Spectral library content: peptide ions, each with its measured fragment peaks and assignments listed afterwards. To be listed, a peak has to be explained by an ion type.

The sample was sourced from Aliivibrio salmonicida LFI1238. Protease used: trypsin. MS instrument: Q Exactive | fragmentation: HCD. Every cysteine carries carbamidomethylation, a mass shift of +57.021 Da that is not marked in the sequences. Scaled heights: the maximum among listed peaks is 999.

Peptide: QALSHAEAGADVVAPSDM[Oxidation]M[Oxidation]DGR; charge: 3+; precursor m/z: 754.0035
175.119|60 <y1+>
200.103|78 <b2+>
232.140|478 <y2+>
244.093|150 <int GAD>
315.130|189 <int AGAD>
360.177|55 <b7-H2O++>
395.696|78 <b8-H2O++>
424.207|69 <b9-H2O++>
424.699|80 <b9-NH3++>
438.679|328 <y8-CH4SO++>
460.217|53 <b10-NH3++>
468.730|55 <b10++>
470.679|808 <y8++>
474.198|67 <y9-CH4SO++>
506.197|183 <y9++>
517.239|990 <b11-H2O++>
520.250|73 <b5-NH3+>
526.244|903 <b11++>
566.773|104 <b12-H2O++>
575.778|145 <b12++>
577.240|115 <y5-CH4SO+>
591.286|89 <b6-NH3+>
608.315|60 <b6+>
641.237|102 <y5+>
692.266|76 <y6-CH4SO+>
719.346|62 <b7-H2O+>
720.331|223 <b7-NH3+>
737.356|105 <b7+>
756.265|66 <y6+>
779.298|143 <y7-CH4SO+>
791.367|177 <b8-NH3+>
808.394|128 <b8+>
843.297|177 <y7+>
848.389|148 <b9-NH3+>
876.351|999 <y8-CH4SO+>
919.428|86 <b10-NH3+>
922.339|55 <y8-H2O+>
936.456|87 <b10+>
940.349|901 <y8+>
947.388|351 <y9-CH4SO+>
1011.387|324 <y9+>
1033.469|155 <b11-H2O+>
1034.456|479 <b11-NH3+>
1046.456|133 <y10-CH4SO+>
1051.480|599 <b11+>
1110.455|119 <y10+>
1132.545|56 <b12-H2O+>
1133.525|165 <b12-NH3+>
1150.549|336 <b12+>
1232.595|64 <b13-NH3+>
1249.616|72 <b13+>
1320.656|65 <b14+>
ID confidence: near certain

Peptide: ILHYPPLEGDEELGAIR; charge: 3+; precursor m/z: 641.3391
136.076|229 <imm. Y>
145.061|71 <int GD-CO>
173.056|84 <int GD>
175.119|372 <y1+>
183.149|75 <int PL-CO>
199.180|76 <a2+>
211.144|54 <int PL>
215.139|64 <int LE-CO>
217.082|77 <int DE-CO>
227.175|68 <b2+>
241.081|81 <int EE-H2O>
243.133|60 <int LE>
245.077|85 <int DE>
259.092|93 <int EE>
271.176|86 <y2-NH3+>
284.087|112 <int EGD-H2O>
288.203|127 <y2+>
301.129|73 <int HY>
302.098|86 <int EGD>
312.679|116 <b5++>
359.240|123 <y3+>
361.205|168 <b6++>
364.234|341 <b3+>
399.235|60 <y4-NH3+>
414.214|55 <int LHY>
416.261|999 <y4+>
437.239|122 <int PPLE>
499.303|84 <a4+>
527.297|225 <b4+>
529.346|599 <y5+>
609.285|95 <int PPLEGD>
624.349|193 <b5+>
658.388|394 <y6+>
769.418|86 <y7-H2O+>
787.430|245 <y7+>
834.488|135 <b7+>
902.457|121 <y8+>
959.479|289 <y9+>
963.530|67 <b8+>
1070.511|86 <y10-H2O+>
1088.522|161 <y10+>
1135.583|53 <b10+>
ID confidence: near certain

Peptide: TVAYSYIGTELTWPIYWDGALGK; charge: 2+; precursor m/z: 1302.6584
183.113|85 <b2-H2O+>
183.149|209 <int PI-CO>
186.124|145 <y2-H2O+>
197.128|88 <int LT-H2O>
201.123|522 <b2+>
204.134|238 <y2+>
207.113|133 <int AY-CO>
211.144|214 <int PI>
215.139|73 <int LT>
235.108|153 <int AY>
242.150|79 <int GAL>
244.092|87 <int DGA>
251.103|181 <int YS>
254.150|169 <b3-H2O+>
272.160|428 <b3+>
304.129|183 <int AYS-H2O>
317.218|236 <y3+>
322.139|132 <int AYS>
374.207|202 <int PIY>
407.229|75 <a4+>
417.214|116 <b4-H2O+>
435.224|137 <b4+>
445.277|471 <y5+>
504.245|380 <b5-H2O+>
522.256|95 <b5+>
560.306|315 <y6+>
667.307|241 <b6-H2O+>
675.312|197 <int PIYWD>
685.316|74 <b6+>
746.383|356 <y7+>
780.393|94 <b7-H2O+>
909.445|462 <y8+>
1119.583|999 <y10+>
1305.663|298 <y11+>
1406.715|208 <y12+>
1519.790|142 <y13+>
1520.796|151 <y13+ M+1>
1648.844|74 <y14+>
1806.907|200 <y16+>
ID confidence: near certain

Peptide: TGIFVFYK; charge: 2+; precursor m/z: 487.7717
72.081|31 <imm. V>
74.061|292 <a1+>
84.081|45 <imm. K-NH3>
86.097|999 <imm. L/I>
120.081|145 <imm. F>
129.102|77 <y1-H2O+>
130.086|49 <y1-NH3+>
131.081|103 <a2+>
136.076|56 <imm. Y>
143.118|51 <int GI-CO>
147.113|126 <y1+>
159.076|152 <b2+>
171.113|15 <int GI>
219.149|56 <int FV-CO>
233.165|44 <int IF-CO>
244.165|11 <a3+>
247.144|101 <int FV>
254.150|14 <b3-H2O+>
261.159|30 <int IF>
272.160|41 <b3+>
283.144|34 <int FY-CO>
292.165|18 <y2-H2O+>
310.176|132 <y2+>
311.139|12 <int FY>
318.181|25 <int GIF>
360.227|14 <int IFV>
394.212|49 <int FVF>
457.244|87 <y3+>
556.312|41 <y4+>
703.380|64 <y5+>
ID confidence: near certain

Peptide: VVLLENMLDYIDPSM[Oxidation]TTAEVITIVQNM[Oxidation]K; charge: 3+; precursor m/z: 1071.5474
228.134|164 <int VQ>
229.118|177 <int LD>
243.134|150 <int LE>
244.093|131 <int EN>
262.086|177 <int NM[Oxidation]>
294.148|202 <y2+>
312.228|921 <b3+>
314.117|270 <int PSM[Oxidation]-H2O>
314.207|160 <int VIT>
332.128|225 <int PSM[Oxidation]>
344.193|323 <y3-CH4SO+>
391.165|190 <y3-NH3+>
408.191|636 <y3+>
425.311|206 <b4+>
433.175|145 <int PSM[Oxidation]T>
455.286|232 <int VLLE>
472.252|146 <y4-CH4SO+>
518.240|210 <y4-H2O+>
519.221|273 <y4-NH3+>
536.250|551 <y4+>
554.353|251 <b5+>
571.319|450 <y5-CH4SO+>
635.318|999 <y5+>
651.375|200 <b6-NH3+>
668.398|240 <b6+>
684.404|237 <y6-CH4SO+>
748.403|397 <y6+>
782.415|197 <b7-NH3+>
785.451|457 <y7-CH4SO+>
799.438|366 <b7+>
849.450|799 <y7+>
898.535|427 <y8-CH4SO+>
912.519|167 <b8+>
962.533|734 <y8+>
997.605|147 <y9-CH4SO+>
1027.550|315 <b9+>
1061.602|405 <y9+>
1126.648|162 <y10-CH4SO+>
1261.678|257 <y11+>
1303.694|158 <b11+>
ID confidence: near certain

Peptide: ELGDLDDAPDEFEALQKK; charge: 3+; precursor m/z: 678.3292
147.113|217 <y1+>
159.076|74 <int DA-CO>
171.113|81 <int LG>
173.056|84 <int GD>
187.072|88 <int DA>
201.123|343 <int DL-CO>
213.087|242 <int PD>
215.139|999 <a2+>
225.123|530 <b2-H2O+>
229.118|233 <int DL>
231.061|175 <int DD>
243.134|149 <b2+>
275.208|142 <y2+>
282.145|82 <b3-H2O+>
286.140|143 <int LGD>
302.099|141 <int DDA>
342.130|244 <int PDE>
344.146|217 <int DLD>
385.256|85 <y3-H2O+>
386.239|75 <y3-NH3+>
397.172|482 <b4-H2O+>
403.266|122 <y3+>
415.183|73 <b4+>
489.198|80 <int PDEF>
516.351|116 <y4+>
587.388|203 <y5+>
593.809|88 <y10-H2O++>
602.814|923 <y10++>
638.332|287 <y11++>
689.278|108 <int PDEFEA>
695.846|111 <y12++>
716.429|146 <y6+>
753.360|168 <y13++>
753.860|184 <y13++ M+1>
863.499|207 <y7+>
895.926|104 <y16++>
992.547|154 <y8+>
1107.569|184 <y9+>
1204.621|655 <y10+>
ID confidence: near certain